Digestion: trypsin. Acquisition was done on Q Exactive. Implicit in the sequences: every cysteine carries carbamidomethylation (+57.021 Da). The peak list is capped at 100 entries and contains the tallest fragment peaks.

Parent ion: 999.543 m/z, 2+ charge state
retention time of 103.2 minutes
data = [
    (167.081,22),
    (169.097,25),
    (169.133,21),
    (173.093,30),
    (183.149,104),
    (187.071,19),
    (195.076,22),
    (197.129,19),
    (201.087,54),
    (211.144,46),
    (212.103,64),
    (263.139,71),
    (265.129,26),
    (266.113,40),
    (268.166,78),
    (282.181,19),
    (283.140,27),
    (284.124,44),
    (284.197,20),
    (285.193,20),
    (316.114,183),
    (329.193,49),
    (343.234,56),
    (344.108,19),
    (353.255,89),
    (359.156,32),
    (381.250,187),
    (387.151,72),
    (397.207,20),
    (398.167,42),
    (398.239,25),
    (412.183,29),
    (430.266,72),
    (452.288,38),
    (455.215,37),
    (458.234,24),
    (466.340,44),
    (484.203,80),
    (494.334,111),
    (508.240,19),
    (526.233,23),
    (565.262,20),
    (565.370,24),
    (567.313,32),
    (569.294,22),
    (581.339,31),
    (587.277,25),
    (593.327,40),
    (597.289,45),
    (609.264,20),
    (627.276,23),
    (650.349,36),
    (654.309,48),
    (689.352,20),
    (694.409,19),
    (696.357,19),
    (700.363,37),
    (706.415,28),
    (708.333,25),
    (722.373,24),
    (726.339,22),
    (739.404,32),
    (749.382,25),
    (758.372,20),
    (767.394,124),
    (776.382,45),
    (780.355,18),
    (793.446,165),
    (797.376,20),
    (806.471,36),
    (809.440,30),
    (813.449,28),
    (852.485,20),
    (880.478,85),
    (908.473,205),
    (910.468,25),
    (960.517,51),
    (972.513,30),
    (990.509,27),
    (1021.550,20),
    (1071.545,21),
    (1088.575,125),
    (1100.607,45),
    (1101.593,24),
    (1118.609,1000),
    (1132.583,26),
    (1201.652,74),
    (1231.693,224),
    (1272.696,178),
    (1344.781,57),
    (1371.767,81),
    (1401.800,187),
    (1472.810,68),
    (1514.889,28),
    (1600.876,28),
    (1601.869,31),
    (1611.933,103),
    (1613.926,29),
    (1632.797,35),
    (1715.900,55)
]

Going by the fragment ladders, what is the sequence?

Precursor m/z 999.543 at 2+ works out to 1997.071 Da neutral mass.

y series, read from the C-terminus, starting from water plus a proton (19.018):
y? 343.234: +324.216 = a gap of unknown composition
y? 430.266: +87.032 = S
y? 593.327: +163.061 = Y
y? 706.415: +113.088 = L/I
y? 793.446: +87.031 = S
y? 908.473: +115.027 = D
y? 1021.550: +113.077 = L/I
y? 1118.609: +97.059 = P
y? 1231.693: +113.084 = L/I
y? 1344.781: +113.088 = L/I
y? 1401.800: +57.019 = G
y? 1514.889: +113.089 = L/I
y? 1611.933: +97.044 = P
What remains between the final y ion and the whole peptide (MH+)? 386.15 = a gap of unknown composition

Start at 1.007 (a proton) and follow the b series from the N-terminus:
b2 201.087: +200.080 = a gap, perhaps A + E
b3 316.114: +115.027 = D
b4 387.151: +71.037 = A
b5 484.203: +97.052 = P
b6 597.289: +113.086 = L/I
b7 654.309: +57.020 = G
b8 767.394: +113.085 = L/I
b9 880.478: +113.084 = L/I

These steps get as far as {200.080}DAPLGLLPLDSLYS{324.216}, leaving the gaps open. I and L are not distinguished.

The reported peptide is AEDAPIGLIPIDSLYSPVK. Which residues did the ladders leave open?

Gap 200.080 -> AE (200.080)
Gap 324.216 -> PVK (324.216)
Calculated mass 1997.072 Da; observed 1997.071 Da.

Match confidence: near certain
Peak identities: {"343.234": "y3 +PVK", "430.266": "y4 +S", "593.327": "y5 +Y", "706.415": "y6 +L", "793.446": "y7 +S", "908.473": "y8 +D", "1021.550": "y9 +I", "1118.609": "y10 +P", "1231.693": "y11 +I", "1344.781": "y12 +L", "1401.800": "y13 +G", "1514.889": "y14 +I", "1611.933": "y15 +P", "806.471": "y15^2", "201.087": "b2 +AE", "316.114": "b3 +D", "387.151": "b4 +A", "484.203": "b5 +P", "597.289": "b6 +I", "654.309": "b7 +G", "767.394": "b8 +L", "880.478": "b9 +I", "1100.607": "y10-H2O", "749.382": "b8-H2O", "173.093": "a2", "359.156": "a4", "569.294": "a6", "739.404": "a8", "852.485": "a9", "169.097": "int AP", "169.133": "int PV-CO", "183.149": "int PI-CO", "187.071": "int DA", "197.129": "int PV", "211.144": "int PI", "268.166": "int PIG", "282.181": "int API", "284.124": "int DAP", "284.197": "int IGL", "381.250": "int PIGL", "397.207": "int DAPI", "494.334": "int PIGLI", "689.352": "int PIDSLY"}
Likely also present: NPADQTVAIQFLLEEGPR [z=2] - b2 212.103, b3 283.140, y3 329.193, b4 398.167, y4 458.234, y5 587.277, b6 627.276, y6 700.363, b7 726.339, b8 797.376, y7 813.449, b9 910.468, y8 960.517, y9 1088.575, y10 1201.652, y11 1272.696, y12 1371.767, y13 1472.810, y14 1600.876, y15 1715.900